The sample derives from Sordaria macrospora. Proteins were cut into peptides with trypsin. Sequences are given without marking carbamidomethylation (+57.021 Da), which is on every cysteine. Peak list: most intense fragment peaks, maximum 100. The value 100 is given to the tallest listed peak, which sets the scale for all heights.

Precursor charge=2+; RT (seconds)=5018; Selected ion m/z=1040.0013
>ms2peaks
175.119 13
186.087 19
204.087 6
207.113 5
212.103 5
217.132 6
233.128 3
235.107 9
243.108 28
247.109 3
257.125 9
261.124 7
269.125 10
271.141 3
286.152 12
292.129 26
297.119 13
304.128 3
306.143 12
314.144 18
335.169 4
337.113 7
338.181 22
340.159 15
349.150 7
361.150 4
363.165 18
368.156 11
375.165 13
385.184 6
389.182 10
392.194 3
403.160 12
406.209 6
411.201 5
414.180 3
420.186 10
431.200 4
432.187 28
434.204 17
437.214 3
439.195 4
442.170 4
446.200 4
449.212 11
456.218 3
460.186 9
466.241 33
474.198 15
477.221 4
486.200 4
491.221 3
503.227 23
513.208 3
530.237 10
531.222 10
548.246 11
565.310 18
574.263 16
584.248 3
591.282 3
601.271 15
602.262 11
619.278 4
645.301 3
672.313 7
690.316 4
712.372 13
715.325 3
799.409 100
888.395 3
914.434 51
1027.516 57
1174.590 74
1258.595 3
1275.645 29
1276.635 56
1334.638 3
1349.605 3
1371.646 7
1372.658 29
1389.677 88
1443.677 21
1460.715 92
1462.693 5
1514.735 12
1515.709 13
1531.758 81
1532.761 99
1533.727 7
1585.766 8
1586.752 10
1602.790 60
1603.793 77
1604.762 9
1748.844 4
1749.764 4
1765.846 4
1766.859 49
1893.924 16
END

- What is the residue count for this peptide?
  19 residues.

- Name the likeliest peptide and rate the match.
  GQGAYAAANTFLDSFVQYR
Assignment confidence: 99%

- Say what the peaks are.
  175.119 → y1
186.087 → b2
207.113 → internal AY-CO
235.107 → internal AY
243.108 → b3
257.125 → internal QGA
286.152 → a4
292.129 → internal QY
297.119 → b4-NH3
306.143 → internal AYA
314.144 → b4
338.181 → y2
363.165 → internal NTF
420.186 → internal QGAY
434.204 → internal ANTF
449.212 → y3-NH3
460.186 → b5-NH3
466.241 → y3
530.237 → b6-H2O
531.222 → b6-NH3
548.246 → b6
565.310 → y4
601.271 → b7-H2O
602.262 → b7-NH3
619.278 → b7
672.313 → b8-H2O
690.316 → b8
712.372 → y5
799.409 → y6
888.395 → b10-NH3
914.434 → y7
1027.516 → y8
1174.590 → y9
1258.595 → y10-NH3
1275.645 → y10
1349.605 → b14-H2O
1372.658 → y11-NH3
1389.677 → y11
1443.677 → y12-NH3
1460.715 → y12
1514.735 → y13-NH3
1531.758 → y13
1532.761 → y13 isotope
1585.766 → y14-NH3
1602.790 → y14
1603.793 → y14 isotope
1748.844 → y15-NH3
1765.846 → y15
1893.924 → y17

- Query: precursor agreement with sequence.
  The calculated m/z equals 1040.0002; accordingly, the error equals +1.1 ppm.

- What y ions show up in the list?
  y1, y2, y3, y4, y5, y6, y7, y8, y9, y10, y11, y12, y13, y14, y15 and y17.